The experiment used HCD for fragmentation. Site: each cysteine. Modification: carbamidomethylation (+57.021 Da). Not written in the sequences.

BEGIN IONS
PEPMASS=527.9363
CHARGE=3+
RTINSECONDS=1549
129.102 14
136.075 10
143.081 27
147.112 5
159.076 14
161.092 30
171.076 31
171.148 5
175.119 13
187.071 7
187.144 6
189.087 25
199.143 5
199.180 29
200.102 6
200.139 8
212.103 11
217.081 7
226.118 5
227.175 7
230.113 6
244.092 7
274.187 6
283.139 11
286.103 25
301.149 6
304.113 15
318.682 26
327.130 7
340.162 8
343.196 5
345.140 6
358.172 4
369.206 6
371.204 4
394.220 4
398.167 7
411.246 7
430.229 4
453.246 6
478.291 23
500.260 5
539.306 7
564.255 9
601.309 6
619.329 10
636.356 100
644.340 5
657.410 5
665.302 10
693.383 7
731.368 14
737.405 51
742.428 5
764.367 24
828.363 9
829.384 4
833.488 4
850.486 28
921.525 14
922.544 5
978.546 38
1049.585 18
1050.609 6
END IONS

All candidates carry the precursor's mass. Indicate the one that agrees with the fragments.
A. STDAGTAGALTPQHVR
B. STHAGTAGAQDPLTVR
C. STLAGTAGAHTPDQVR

Candidate A: STDAGTAGALTPQHVR.

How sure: very high
Annotation: 159.076 int GT; 161.092 a(2); 171.076 b(2)-H2O; 175.119 y(1); 187.071 int DA; 189.087 b(2); 200.102 int AGA; 212.103 int AGT-H2O; 217.081 int TD; 226.118 int PQ; 230.113 int AGT; 244.092 int DAG; 274.187 y(2); 286.103 b(3)-H2O; 301.149 int AGTA; 304.113 b(3); 318.682 y(5)^2; 343.196 int GALT; 345.140 int TDAG; 369.206 y(6)^2; 394.220 y(3)-NH3; 411.246 y(3); 539.306 y(4); 619.329 y(5)-NH3; 636.356 y(5); 737.405 y(6); 850.486 y(7); 921.525 y(8); 978.546 y(9); 1049.585 y(10)